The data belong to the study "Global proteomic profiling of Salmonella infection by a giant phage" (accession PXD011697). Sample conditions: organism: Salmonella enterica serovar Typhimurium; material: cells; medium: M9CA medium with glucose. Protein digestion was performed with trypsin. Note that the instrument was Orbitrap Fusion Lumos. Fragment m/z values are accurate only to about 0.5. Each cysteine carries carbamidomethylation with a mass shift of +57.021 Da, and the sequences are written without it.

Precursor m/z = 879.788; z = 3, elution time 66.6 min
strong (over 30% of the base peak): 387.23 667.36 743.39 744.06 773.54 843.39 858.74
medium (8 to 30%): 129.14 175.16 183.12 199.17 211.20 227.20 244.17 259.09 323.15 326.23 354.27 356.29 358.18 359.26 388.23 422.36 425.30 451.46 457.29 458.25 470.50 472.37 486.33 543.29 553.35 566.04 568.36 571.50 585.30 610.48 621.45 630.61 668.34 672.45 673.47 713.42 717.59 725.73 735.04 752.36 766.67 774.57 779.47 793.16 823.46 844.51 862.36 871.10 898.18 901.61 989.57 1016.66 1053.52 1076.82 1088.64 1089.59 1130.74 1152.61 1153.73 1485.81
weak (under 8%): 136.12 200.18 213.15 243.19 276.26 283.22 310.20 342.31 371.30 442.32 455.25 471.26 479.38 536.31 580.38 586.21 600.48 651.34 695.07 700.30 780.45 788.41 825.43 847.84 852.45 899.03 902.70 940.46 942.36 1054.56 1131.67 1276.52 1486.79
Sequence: (pyro)-QM(ox)QVGGKDPLVPEENDKTTVIALR
Assignment confidence: confident, 99%
Close rivals: -
Modifications: cyclisation to pyroglutamate on the N-terminus and oxidation on M2
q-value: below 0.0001
Precursor neutral mass: 2636.342 Da
Fragment ions:
175.16,y1
259.09,b2
342.31,y3-NH3
359.26,y3
387.23,b3 or y7 2+
422.36,b8 2+
451.46,y8 2+
455.25,y4-NH3
472.37,y4
486.33,b4
543.29,b5
566.04,y10 2+
571.50,y5
630.61,y11 2+
672.45,y6
673.47,y6 isotope
695.07,y12 2+
743.39,y13 2+
773.54,y7
774.57,y7 isotope
793.16,y14 2+
825.43,b8-H2O
843.39,b8
844.51,b8 isotope
898.18,y16 2+
901.61,y8
902.70,y8 isotope
940.46,b9
1016.66,y9
1053.52,b10
1054.56,b10 isotope
1076.82,y20 2+
1130.74,y10
1131.67,y10 isotope
1152.61,b11
1153.73,b11 isotope
1485.81,y13
1486.79,y13 isotope